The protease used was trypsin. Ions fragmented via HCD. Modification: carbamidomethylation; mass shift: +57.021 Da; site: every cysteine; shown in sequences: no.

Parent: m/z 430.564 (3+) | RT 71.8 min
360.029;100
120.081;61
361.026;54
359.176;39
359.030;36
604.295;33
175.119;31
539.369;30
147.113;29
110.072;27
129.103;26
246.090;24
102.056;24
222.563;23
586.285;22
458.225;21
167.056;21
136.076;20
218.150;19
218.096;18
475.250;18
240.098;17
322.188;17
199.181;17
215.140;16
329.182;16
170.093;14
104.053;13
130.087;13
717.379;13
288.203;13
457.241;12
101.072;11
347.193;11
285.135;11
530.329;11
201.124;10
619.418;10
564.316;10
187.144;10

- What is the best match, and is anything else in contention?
  NMLLTLEQEAK
Posterior probability: 99%

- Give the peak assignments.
  immonium Q: 101.072
immonium E: 102.056
immonium M: 104.053
y1-H2O: 129.103
y1-NH3: 130.087
y1: 147.113
y2-NH3: 201.124
a2: 218.096
y2: 218.150
b2: 246.090
y3-H2O: 329.182
y3: 347.193
b3: 359.176
y4-H2O: 457.241
y4-NH3: 458.225
y4: 475.250
y5-H2O: 586.285
y5: 604.295
y6: 717.379

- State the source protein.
  Large ribosomal subunit protein uL29m (MRPL47, Q9HD33), residues 110 to 120.

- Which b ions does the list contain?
  b2 and b3.